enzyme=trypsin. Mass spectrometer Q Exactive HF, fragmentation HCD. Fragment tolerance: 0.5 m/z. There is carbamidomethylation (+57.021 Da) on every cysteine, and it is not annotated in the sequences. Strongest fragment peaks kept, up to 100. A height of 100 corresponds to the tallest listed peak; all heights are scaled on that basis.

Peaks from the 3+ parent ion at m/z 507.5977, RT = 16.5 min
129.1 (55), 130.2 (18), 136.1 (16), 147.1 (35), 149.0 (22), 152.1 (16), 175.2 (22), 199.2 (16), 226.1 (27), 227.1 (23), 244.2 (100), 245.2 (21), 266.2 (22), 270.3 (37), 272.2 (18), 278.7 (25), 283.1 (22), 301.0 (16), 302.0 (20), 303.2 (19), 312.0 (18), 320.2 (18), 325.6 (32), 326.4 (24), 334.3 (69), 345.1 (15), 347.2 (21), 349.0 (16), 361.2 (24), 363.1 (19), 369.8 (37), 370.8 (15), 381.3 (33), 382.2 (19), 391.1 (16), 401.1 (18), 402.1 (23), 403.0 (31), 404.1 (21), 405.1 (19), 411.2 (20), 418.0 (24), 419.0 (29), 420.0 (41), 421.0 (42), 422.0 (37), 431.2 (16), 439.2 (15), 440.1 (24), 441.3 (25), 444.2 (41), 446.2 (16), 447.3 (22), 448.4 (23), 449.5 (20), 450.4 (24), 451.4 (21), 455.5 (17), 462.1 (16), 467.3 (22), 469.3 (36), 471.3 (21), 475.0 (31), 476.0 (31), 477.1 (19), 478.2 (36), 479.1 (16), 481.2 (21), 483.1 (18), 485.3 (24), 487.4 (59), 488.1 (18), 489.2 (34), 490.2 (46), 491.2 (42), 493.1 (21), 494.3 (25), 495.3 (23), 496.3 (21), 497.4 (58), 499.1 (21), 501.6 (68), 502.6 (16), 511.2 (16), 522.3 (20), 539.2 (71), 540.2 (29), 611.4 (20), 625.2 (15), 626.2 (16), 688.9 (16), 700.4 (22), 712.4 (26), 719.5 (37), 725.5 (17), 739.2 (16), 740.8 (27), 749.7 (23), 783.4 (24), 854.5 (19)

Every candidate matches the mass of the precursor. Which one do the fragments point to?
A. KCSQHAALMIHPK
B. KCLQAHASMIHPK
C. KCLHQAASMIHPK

Select C (KCLHQAASMIHPK).

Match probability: 99%
Peak identities:
129.1,y1-H2O+
147.1,y1+
244.2,y2+
270.3,b4++
334.3,b5++
369.8,b6++
381.3,y3+
494.3,y4+
501.6,prec-H2O+++
539.2,b4+
540.2,b4+ M+1
625.2,y5+
712.4,y6+
783.4,y7+
854.5,y8+